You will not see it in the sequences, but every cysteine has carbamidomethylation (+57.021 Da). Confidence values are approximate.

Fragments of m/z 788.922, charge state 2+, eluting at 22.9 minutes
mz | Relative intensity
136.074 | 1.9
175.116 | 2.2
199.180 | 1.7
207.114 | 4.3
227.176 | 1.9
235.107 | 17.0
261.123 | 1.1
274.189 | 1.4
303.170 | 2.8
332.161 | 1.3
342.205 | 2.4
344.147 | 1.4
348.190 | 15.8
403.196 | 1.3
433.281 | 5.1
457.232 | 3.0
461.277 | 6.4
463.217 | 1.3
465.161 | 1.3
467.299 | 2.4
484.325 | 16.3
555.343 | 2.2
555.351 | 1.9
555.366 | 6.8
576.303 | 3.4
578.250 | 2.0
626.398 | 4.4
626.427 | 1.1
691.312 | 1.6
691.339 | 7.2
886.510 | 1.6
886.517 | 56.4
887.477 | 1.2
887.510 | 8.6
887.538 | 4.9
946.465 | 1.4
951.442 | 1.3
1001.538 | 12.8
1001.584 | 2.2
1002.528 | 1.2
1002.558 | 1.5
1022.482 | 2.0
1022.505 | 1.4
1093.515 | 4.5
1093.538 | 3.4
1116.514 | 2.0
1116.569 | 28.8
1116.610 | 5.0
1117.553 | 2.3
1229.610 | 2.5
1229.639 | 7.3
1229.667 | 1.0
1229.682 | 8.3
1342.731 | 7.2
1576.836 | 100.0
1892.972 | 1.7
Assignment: YALIDDPYAAPLVR 99%
Molecular formula: C74H113N17O21
Theoretical neutral mass: 1575.8297 Da
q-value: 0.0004
Order not fixed by the main ion series: Y1-A2, P7-Y8, P11-L12
Fragment annotation: 1576.836: p, 886.517: y8, 1116.569: y10, 235.107: b2, 484.325: y4, 348.190: b3, 1001.538: y9, 1229.639: y11, 1342.731: y12, 691.339: b6, 555.366: y5, 461.277: b4, 433.281: a4, 1093.515: b10, 626.398: y6, 207.114: a2, 576.303: b5, 457.232: internal-LIDD, 342.205: internal-LID, 467.299: y4-17, 175.116: y1, 1022.482: b9, 136.074: imm. Y, 227.176: internal-LI, 199.180: internal-LI-28, 344.147: internal-IDD, 274.189: y2, 332.161: internal-PYA, 951.442: b8, 403.196: internal-PYAA, 261.123: internal-PY

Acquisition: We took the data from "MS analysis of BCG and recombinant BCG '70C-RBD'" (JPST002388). Sample details: organism: Mycobacterium bovis BCG; medium: Sauton medium; extract: SDS-PAGE gel band, in-gel trypsin digest. The sample was digested using trypsin. Run on TripleTOF 5600.